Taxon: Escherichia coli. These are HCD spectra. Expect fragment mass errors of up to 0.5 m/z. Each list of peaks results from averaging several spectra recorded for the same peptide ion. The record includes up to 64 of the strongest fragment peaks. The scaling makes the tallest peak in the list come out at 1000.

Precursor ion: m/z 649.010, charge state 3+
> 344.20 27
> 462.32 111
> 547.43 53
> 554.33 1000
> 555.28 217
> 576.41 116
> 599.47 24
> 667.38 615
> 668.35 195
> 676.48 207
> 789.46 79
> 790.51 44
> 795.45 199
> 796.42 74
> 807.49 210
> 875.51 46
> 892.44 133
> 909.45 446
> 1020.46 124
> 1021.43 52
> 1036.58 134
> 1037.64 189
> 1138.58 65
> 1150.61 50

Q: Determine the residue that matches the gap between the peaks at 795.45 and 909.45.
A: The separation is 114.00, consistent with asparagine (N) at residue mass 114.04.

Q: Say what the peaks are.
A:
554.33  y4+
667.38  y5+
795.45  y6+
909.45  y7+
1037.64  y8+
1138.58  y9+
462.32  b4+
676.48  b6+
807.49  b7+
1036.58  b9+
1150.61  b10+
892.44  y7-NH3+
1020.46  y8-NH3+
789.46  b7-H2O+
547.43  a5+
555.28  y4+ isotope
668.35  y5+ isotope
796.42  y6+ isotope
1021.43  y8-NH3+ isotope

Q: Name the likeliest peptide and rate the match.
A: KL[Label:13C(6)]VDITMTQNQITYDR (very strong, 99%)

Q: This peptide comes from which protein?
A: Arginine--tRNA ligase (argS, P11875), residues 230 to 245.

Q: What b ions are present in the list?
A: b4, b6, b7, b9 and b10.